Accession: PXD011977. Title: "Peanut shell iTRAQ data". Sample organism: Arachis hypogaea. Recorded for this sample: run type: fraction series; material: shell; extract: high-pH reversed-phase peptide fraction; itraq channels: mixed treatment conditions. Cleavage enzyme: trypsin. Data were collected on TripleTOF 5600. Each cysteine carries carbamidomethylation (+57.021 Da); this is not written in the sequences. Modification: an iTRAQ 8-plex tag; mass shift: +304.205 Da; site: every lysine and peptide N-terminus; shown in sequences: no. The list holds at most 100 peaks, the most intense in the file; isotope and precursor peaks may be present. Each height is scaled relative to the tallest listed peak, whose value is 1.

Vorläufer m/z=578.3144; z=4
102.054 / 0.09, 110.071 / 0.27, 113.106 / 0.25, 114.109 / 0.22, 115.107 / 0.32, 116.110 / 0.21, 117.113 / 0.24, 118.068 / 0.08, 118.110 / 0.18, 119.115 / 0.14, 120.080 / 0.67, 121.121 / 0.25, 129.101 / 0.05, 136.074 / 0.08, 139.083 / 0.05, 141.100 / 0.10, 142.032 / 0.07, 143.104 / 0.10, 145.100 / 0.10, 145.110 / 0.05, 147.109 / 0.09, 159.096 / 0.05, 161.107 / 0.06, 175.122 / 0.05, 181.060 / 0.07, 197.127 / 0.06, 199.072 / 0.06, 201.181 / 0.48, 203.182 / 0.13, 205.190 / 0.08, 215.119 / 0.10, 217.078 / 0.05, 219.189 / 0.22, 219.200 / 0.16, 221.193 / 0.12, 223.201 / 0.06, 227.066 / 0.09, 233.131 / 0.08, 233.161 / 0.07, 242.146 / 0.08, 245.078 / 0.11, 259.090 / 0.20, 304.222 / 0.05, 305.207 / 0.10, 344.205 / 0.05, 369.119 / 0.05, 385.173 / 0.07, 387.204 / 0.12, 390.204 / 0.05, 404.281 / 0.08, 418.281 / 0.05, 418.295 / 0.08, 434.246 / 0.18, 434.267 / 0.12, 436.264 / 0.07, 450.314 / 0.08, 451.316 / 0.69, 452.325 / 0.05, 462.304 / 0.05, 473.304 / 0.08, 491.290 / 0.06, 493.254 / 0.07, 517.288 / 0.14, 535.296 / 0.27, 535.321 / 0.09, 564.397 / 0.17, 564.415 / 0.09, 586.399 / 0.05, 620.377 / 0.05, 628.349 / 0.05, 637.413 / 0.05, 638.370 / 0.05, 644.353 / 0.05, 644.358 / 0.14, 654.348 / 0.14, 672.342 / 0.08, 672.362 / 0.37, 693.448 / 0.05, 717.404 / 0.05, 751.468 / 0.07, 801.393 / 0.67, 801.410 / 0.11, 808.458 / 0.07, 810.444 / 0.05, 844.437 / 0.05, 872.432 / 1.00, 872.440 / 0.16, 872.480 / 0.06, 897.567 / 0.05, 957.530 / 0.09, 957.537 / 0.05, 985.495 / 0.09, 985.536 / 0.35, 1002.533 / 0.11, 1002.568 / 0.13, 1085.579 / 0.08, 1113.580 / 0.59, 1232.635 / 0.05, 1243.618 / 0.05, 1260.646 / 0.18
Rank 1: ETHEALQFLEDELK
Assignment confidence: near certain, 99%
PTMs: only the fixed ones
Formula: C89[13C]14H164N24[15N]2O33
Calculated monoisotopic mass: 2309.2365 Da
Error: -3.4 ppm
Cleavages seen: 12 of 13
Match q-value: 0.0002
From protein: glutathione transferase (Ahy_A04g019674, A0A444ZNA3)
Residues: 128-141
Taxon: Arachis hypogaea
Stretches of unproven order: L9-E10
Marked peaks: 102.05 [imm(E)]; 110.07 [imm(H)]; 113.11 [tag reporter]; 114.11 [tag reporter]; 115.11 [tag reporter]; 116.11 [tag reporter]; 117.11 [tag reporter]; 118.11 [tag reporter]; 119.12 [tag reporter]; 121.12 [tag reporter]; 434.25 [b1]; 451.32 [y1]; 517.29 [b2-H2O]; 535.30 [b2]; 564.40 [y2]; 644.36 [a3]; 654.35 [b3-H2O]; 672.36 [b3]; 693.45 [y3]; 801.41 [b4]; 808.46 [y4]; 872.44 [b5]; 957.53 [a6]; 985.54 [b6]; 1085.58 [a7]; 1113.58 [b7]; 1243.62 [b8-NH3]; 1260.65 [b8]